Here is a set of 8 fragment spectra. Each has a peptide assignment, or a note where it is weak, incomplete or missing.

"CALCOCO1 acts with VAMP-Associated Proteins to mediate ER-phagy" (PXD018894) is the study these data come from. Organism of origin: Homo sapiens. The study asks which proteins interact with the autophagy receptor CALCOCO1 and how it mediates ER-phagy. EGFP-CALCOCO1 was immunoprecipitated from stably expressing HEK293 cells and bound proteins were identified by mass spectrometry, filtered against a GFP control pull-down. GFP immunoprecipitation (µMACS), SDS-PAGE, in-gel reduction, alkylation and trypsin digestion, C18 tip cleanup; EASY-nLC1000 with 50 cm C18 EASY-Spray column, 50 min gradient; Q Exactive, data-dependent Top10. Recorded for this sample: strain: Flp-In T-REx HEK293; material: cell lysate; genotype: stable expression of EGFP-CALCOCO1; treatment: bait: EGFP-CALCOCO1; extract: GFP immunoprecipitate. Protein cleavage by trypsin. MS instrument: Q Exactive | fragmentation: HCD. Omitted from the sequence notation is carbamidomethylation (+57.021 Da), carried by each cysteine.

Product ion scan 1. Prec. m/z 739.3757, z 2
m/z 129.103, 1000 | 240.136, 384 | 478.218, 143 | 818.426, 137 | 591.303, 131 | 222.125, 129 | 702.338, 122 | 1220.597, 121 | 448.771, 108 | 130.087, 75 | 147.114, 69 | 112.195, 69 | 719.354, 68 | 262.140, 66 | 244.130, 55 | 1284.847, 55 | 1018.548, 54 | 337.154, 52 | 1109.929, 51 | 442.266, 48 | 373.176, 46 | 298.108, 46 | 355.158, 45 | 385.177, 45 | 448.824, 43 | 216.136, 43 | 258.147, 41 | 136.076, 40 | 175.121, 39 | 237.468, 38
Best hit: EKDSSLVQLSES[+27.9949]K (confidence 0.85); EKDSSLVQLS[+27.9949]ESK (confidence 0.05)
These differ only in where the modification sits.
Chemical formula: C61H104N16O26; Mass error: +4.1 ppm; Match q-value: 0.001; Protein: Calcium-binding and coiled-coil domain-containing protein 1 (CALCOCO1, Q9P1Z2); Protein positions: 457-469; Taxon: Homo sapiens; Measured neutral mass: 1476.737 Da
Annotation, taking the likeliest candidate: [(129.103, "y1-18"), (130.087, "y1-17"), (147.114, "y1"), (240.136, "b2-18"), (244.130, "y2-18"), (258.147, "b2"), (262.140, "y2"), (355.158, "b3-18"), (373.176, "b3"), (478.218, "y4"), (591.303, "y5"), (702.338, "y6-17"), (719.354, "y6"), (818.426, "y7"), (1018.548, "y9"), (1220.597, "y11")]

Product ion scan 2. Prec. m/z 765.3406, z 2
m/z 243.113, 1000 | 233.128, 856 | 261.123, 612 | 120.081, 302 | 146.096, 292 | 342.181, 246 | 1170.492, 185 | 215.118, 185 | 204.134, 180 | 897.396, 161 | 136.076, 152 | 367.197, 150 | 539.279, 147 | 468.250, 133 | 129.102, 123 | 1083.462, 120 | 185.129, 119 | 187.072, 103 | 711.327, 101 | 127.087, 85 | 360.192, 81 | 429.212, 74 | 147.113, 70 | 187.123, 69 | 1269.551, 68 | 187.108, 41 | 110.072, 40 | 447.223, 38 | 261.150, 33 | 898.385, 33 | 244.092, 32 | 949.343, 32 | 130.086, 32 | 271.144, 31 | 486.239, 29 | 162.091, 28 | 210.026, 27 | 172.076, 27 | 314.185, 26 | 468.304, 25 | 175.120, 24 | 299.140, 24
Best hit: [+26.0157]-FSVSGEGEGDATYGK (confidence 0.80); other (confidence 0.20)
Measured neutral mass: 1528.667 Da
Annotation: [(120.081, "immonium F"), (129.102, "y1-18"), (130.086, "y1-17"), (136.076, "immonium Y"), (146.096, "a1"), (147.113, "y1"), (187.072, "int. GE"), (187.108, "y2-17"), (204.134, "y2"), (233.128, "a2"), (243.113, "b2-18"), (244.092, "int. GEG"), (261.123, "b2"), (342.181, "b3-18"), (360.192, "b3"), (367.197, "y3"), (429.212, "b4-18"), (447.223, "b4"), (468.250, "y4"), (486.239, "b5-18"), (539.279, "y5"), (711.327, "y7"), (897.396, "y9"), (1083.462, "y11"), (1170.492, "y12"), (1269.551, "y13")]

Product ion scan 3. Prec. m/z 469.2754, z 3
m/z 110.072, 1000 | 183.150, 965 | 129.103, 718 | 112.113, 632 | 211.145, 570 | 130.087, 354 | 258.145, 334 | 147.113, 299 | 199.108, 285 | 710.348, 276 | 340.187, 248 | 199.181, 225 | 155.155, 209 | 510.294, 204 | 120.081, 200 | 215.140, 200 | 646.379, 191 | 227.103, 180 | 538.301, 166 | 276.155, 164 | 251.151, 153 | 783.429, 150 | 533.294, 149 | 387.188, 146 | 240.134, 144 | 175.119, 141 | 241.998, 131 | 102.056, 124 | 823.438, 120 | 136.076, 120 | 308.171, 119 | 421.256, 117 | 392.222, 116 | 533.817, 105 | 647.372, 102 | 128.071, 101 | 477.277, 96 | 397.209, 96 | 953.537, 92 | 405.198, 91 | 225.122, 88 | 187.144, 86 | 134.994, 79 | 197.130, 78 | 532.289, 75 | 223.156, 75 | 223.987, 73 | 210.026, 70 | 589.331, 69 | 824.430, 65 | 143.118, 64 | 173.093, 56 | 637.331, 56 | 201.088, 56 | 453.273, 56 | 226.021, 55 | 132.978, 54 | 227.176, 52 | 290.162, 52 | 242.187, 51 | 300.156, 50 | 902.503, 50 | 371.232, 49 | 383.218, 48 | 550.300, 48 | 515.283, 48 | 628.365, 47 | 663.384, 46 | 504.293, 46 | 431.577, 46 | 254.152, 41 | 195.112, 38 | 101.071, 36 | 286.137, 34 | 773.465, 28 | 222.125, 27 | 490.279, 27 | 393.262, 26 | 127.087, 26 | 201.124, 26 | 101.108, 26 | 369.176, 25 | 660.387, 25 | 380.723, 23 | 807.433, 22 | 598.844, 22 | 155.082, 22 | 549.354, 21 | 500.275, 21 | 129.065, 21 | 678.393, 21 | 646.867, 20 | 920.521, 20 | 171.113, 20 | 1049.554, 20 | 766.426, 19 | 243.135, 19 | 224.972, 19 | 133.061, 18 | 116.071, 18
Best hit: [+26.0157]-LAELGLHLKEEK (confidence 0.85); other (confidence 0.15)
Mass error: +4.8 ppm; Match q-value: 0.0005; Protein: Calcium-binding and coiled-coil domain-containing protein 1 (CALCOCO1, Q9P1Z2); Protein positions: 394-405; Taxon: Homo sapiens; Measured neutral mass: 1404.804 Da
Annotation: [(101.108, "immonium K"), (102.056, "immonium E"), (110.072, "immonium H"), (112.113, "a1"), (129.103, "y1-18"), (130.087, "y1-17"), (143.118, "int. LG-28"), (147.113, "y1"), (171.113, "int. LG"), (173.093, "int. AE-28"), (183.150, "a2"), (201.088, "int. AE"), (211.145, "b2"), (215.140, "int. EL-28"), (223.156, "int. LH-28"), (225.122, "int. EL-18"), (242.187, "int. LK"), (243.135, "int. EL"), (251.151, "int. LH"), (258.145, "y2-18"), (276.155, "y2"), (300.156, "int. ELG"), (308.171, "int. GLH"), (340.187, "b3"), (371.232, "int. LKE"), (380.723, "b7^2+"), (383.218, "y6-18^2+"), (387.188, "y3-18"), (392.222, "y6^2+"), (405.198, "y3"), (421.256, "int. LGLH"), (453.273, "b4"), (477.277, "y8^2+"), (500.275, "int. LKEE"), (510.294, "b5"), (515.283, "y4-18"), (533.294, "y4"), (533.817, "y9^2+"), (589.331, "y10-18^2+"), (628.365, "y5-18"), (646.379, "y5"), (953.537, "y8")]

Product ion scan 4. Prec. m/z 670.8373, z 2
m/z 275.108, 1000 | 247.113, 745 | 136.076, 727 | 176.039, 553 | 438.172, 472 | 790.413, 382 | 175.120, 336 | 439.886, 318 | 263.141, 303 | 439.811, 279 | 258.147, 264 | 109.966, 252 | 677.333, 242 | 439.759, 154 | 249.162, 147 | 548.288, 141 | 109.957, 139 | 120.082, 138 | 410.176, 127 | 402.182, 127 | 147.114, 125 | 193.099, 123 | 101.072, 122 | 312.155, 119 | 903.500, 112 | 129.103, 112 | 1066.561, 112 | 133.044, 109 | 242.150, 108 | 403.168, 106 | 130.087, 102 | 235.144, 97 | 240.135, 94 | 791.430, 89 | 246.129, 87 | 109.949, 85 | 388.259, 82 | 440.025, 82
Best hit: [+27.9949]-M[+15.9949]VYLLECLQK (confidence 0.90)
Chemical formula: C59H97N13O18S2; Mass error: +6.3 ppm; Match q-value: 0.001; Protein: Probable ATP-dependent RNA helicase DDX41 (DDX41, Q9UJV9); Protein positions: 421-430; Taxon: Homo sapiens; Measured neutral mass: 1339.660 Da
Annotation: [(101.072, "immonium Q"), (129.103, "y1-18"), (130.087, "y1-17"), (133.044, "immonium C(cam)"), (136.076, "immonium Y"), (147.114, "y1"), (176.039, "b1"), (235.144, "int. VY-28"), (242.150, "int. LQ"), (247.113, "a2"), (258.147, "y2-17"), (263.141, "int. VY"), (275.108, "b2"), (388.259, "y3"), (402.182, "int. CLQ"), (403.168, "int. LEC"), (410.176, "a3"), (438.172, "b3"), (548.288, "y4"), (677.333, "y5"), (790.413, "y6"), (903.500, "y7"), (1066.561, "y8")]

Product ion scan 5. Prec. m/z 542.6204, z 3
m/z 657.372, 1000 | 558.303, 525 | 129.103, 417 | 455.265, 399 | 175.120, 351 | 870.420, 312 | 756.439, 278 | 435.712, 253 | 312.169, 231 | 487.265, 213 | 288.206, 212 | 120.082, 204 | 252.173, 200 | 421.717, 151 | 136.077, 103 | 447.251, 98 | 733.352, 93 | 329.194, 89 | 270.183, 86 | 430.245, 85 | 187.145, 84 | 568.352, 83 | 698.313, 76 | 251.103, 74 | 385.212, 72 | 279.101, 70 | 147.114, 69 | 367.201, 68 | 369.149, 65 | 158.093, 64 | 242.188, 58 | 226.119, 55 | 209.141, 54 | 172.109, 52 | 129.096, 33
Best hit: [+27.9949]-KLDYGQHVVAGTPGR (confidence 0.75); other (confidence 0.25)
Measured neutral mass: 1624.839 Da
Annotation: [(129.103, "a1"), (136.077, "immonium Y"), (158.093, "y1-17"), (175.120, "y1"), (242.188, "a2"), (251.103, "int. DY-28"), (252.173, "b2-18"), (270.183, "b2"), (279.101, "int. DY"), (312.169, "y3-17"), (329.194, "y3"), (367.201, "b3-18"), (385.212, "b3"), (430.245, "y4"), (435.712, "b7^2+"), (447.251, "y9^2+"), (487.265, "y5"), (558.303, "y6"), (657.372, "y7"), (733.352, "b6"), (756.439, "y8"), (870.420, "b7")]

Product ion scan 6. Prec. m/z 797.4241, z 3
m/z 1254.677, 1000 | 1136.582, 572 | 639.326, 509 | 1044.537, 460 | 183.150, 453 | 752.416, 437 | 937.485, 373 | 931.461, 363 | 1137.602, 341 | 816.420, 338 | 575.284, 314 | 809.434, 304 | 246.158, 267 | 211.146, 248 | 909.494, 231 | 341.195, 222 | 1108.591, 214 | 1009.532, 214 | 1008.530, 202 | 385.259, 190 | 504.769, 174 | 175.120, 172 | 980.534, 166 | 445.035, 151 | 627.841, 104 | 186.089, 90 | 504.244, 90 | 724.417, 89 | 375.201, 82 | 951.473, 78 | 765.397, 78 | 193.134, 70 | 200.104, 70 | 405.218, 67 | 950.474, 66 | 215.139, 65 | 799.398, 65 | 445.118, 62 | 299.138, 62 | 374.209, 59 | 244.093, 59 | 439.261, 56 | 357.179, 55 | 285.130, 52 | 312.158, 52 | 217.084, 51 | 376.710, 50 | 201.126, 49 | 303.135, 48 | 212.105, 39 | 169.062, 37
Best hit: [+27.9949]-VGRPSNIGQAQPIIDQLAEEAR (confidence 0.85); other (confidence 0.15)
Chemical formula: C101H168N32O35; Mass error: +6.5 ppm; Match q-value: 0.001; Protein: Poly(U)-binding-splicing factor PUF60 (PUF60, Q9UHX1); Protein positions: 202-223; Taxon: Homo sapiens; Measured neutral mass: 2389.250 Da
Annotation: [(175.120, "y1"), (183.150, "int. PI-28"), (186.089, "int. GQ"), (200.104, "int. QA"), (211.146, "int. PI"), (244.093, "int. DQ"), (246.158, "y2"), (299.138, "int. PSN"), (341.195, "b3"), (357.179, "int. IDQ"), (375.201, "y3"), (376.710, "b7^2+"), (405.218, "b8^2+"), (439.261, "int. PIID"), (504.244, "y4"), (504.769, "b10^2+"), (575.284, "y5"), (627.841, "y11^2+"), (639.326, "b6"), (724.417, "a7"), (752.416, "b7"), (799.398, "y7-17"), (809.434, "b8"), (816.420, "y7"), (909.494, "a9"), (931.461, "y8"), (937.485, "b9"), (980.534, "a10"), (1008.530, "b10"), (1009.532, "b10 M+1"), (1044.537, "y9"), (1108.591, "a11"), (1136.582, "b11"), (1254.677, "y11")]

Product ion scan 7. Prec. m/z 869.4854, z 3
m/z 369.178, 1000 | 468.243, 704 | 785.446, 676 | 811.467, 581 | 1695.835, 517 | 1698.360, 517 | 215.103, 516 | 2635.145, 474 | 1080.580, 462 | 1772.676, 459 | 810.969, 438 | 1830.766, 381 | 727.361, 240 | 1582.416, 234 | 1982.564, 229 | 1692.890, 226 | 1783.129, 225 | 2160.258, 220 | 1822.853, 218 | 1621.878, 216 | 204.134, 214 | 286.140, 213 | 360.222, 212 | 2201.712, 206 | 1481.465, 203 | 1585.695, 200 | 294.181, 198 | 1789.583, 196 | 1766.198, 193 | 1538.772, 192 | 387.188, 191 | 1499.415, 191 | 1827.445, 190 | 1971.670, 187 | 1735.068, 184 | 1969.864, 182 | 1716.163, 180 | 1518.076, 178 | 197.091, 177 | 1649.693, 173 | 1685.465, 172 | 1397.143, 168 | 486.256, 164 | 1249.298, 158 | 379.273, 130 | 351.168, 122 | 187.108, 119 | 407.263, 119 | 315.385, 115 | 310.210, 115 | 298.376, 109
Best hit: [+42.0106]-TAATVTSALQPPVLSLTQPTQVGVGK (confidence 0.40); other (confidence 0.60)
Measured neutral mass: 2605.434 Da
Annotation: [(187.108, "a2"), (197.091, "b2-18"), (204.134, "y2"), (215.103, "b2"), (286.140, "b3"), (294.181, "y6^2+"), (310.210, "int. PVL"), (360.222, "y4"), (369.178, "b4-18"), (387.188, "b4"), (407.263, "int. PPVL"), (468.243, "b5-18"), (486.256, "b5"), (727.361, "b8-18"), (785.446, "y8"), (810.969, "y16^2+"), (811.467, "y16^2+ M+1")]

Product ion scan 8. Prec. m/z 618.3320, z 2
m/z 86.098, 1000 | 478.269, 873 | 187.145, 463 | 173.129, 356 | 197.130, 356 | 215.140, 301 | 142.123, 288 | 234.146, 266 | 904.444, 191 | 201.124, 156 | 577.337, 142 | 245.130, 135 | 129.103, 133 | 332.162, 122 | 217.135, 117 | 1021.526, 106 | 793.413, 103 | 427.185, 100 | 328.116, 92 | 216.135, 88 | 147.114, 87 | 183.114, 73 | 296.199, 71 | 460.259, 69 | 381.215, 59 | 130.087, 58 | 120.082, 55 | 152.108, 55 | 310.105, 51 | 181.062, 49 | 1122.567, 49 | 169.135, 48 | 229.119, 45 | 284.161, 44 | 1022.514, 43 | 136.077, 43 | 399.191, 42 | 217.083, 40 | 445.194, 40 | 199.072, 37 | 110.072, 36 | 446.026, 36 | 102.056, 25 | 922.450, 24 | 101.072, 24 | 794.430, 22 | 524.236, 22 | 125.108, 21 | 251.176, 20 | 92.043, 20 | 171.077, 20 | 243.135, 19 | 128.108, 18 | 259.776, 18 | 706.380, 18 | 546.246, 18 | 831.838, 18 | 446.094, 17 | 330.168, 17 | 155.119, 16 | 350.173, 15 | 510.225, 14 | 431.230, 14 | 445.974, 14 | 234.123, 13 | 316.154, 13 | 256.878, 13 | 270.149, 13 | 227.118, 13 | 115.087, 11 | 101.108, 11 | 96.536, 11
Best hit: ITVT[+27.9949]SEVPFSK (confidence 0.85); other (confidence 0.15)
Chemical formula: C56H90N12O19; Mass error: +4.0 ppm; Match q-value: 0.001; Protein: Large ribosomal subunit protein eL22 (RPL22, P35268); Protein positions: 70-80; Taxon: Homo sapiens; Measured neutral mass: 1234.649 Da
Annotation: [(86.098, "immonium L/I"), (101.108, "immonium K"), (102.056, "immonium E"), (120.082, "immonium F"), (129.103, "y1-18"), (130.087, "y1-17"), (147.114, "y1"), (173.129, "int. TV-28"), (183.114, "int. TV-18"), (187.145, "a2"), (197.130, "b2-18"), (199.072, "int. T[+27.9949]S-18"), (201.124, "int. TV"), (215.140, "b2"), (216.135, "y2-18"), (217.083, "int. T[+27.9949]S"), (217.135, "int. PF-28"), (229.119, "int. VT[+27.9949]"), (234.146, "y2"), (245.130, "int. PF"), (296.199, "b3-18"), (316.154, "int. VT[+27.9949]S"), (330.168, "int. TVT[+27.9949]"), (332.162, "int. PFS"), (381.215, "y3"), (431.230, "int. VPFS"), (445.194, "int. VT[+27.9949]SE"), (460.259, "y4-18"), (478.269, "y4"), (577.337, "y5"), (706.380, "y6"), (793.413, "y7"), (904.444, "y8-18"), (922.450, "y8"), (1021.526, "y9"), (1122.567, "y10")]